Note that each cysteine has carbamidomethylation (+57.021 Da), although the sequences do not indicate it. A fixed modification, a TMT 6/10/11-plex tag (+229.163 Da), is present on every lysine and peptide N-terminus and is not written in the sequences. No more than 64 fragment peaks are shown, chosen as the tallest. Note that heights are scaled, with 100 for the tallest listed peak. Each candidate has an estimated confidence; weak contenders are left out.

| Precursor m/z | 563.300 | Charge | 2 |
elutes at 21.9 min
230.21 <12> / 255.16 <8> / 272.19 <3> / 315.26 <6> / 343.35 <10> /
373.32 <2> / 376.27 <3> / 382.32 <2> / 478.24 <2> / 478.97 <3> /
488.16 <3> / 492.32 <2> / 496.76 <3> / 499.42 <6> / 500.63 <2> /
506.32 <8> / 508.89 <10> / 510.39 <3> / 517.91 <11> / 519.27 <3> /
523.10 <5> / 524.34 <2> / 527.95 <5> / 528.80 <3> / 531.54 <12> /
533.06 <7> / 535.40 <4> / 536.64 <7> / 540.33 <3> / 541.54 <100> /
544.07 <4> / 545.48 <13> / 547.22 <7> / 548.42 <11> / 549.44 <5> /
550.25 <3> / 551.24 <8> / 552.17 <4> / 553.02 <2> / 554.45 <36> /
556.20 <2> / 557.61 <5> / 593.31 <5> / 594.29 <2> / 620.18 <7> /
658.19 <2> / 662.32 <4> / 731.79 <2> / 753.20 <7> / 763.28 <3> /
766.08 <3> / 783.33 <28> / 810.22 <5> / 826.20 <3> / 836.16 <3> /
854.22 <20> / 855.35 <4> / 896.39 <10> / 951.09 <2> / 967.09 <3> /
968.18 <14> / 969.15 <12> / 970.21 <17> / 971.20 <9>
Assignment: LYSCTPR (confidence 0.99)
Mods: only the fixed ones; Molecular formula: C46[13C]4H81N12[15N]O14S; Backbone bonds with an ion: 5 of 6; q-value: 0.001; From protein: Platelet-derived growth factor C (PDGFC, Q9NRA1); Location: 247-253; Species: Homo sapiens; Measured neutral mass: 1124.585 Da; Order not shown by the fragments: P6-R7
Ion assignments:
ion	m/z
y2	272.19
a1	315.26
b1	343.35
y3	373.32
a2	478.24
b2-H2O	488.16
b2	506.32
y4	533.06
precursor-H2O^2+	554.45
b3	593.31
b3 isotope	594.29
y5	620.18
b4	753.20
y6	783.33
b5	854.22
b5 isotope	855.35

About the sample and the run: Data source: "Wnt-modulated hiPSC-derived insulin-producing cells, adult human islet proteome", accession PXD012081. Species sampled: Homo sapiens. The enzyme used for digestion was trypsin. MS2 spectra: CID, acquired on Orbitrap Fusion. The fragment scans are low resolution (about ±0.5 m/z).